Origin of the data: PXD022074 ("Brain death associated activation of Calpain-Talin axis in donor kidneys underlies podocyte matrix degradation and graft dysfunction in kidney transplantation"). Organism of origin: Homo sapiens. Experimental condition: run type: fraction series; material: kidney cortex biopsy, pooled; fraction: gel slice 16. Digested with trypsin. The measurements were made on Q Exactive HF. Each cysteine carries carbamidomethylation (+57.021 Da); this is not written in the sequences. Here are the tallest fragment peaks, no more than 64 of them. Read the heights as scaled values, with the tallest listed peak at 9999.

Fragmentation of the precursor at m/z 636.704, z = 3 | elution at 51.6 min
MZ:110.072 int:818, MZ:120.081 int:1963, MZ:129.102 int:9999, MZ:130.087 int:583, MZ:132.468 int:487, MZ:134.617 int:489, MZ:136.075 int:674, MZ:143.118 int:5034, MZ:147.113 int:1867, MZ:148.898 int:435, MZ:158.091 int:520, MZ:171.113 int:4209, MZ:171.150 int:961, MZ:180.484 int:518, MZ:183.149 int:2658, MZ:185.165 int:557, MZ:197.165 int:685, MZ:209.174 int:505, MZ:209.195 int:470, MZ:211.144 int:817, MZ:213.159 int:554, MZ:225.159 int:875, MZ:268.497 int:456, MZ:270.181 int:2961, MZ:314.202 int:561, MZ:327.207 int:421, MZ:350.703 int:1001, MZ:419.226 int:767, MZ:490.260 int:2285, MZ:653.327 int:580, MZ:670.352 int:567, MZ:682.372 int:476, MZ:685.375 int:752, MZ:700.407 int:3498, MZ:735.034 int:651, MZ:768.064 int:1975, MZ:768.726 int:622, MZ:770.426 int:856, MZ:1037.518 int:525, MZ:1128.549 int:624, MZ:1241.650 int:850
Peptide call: GIVVGIKLDQGGAPLAGTNK
Estimated confidence: secure, 99%
Source protein: Fructose-bisphosphate aldolase B (ALDOB, P05062)
Order taken from the database: G1-I2, G5-I6, L8-A13, P14-L15, G17-N19
Assigned peaks: 129.10 [y1-H2O]; 130.09 [y1-NH3]; 143.12 [a2]; 147.11 [y1]; 171.11 [b2]; 183.15 [PL-CO internal]; 185.17 [IV-CO internal]; 211.14 [PL internal]; 213.16 [IV internal]; 270.18 [b3]; 350.70 [y7^2]; 419.23 [y4]; 490.26 [y5]; 685.38 [y14^2]; 700.41 [y7]; 770.43 [y16^2]; 1241.65 [y13]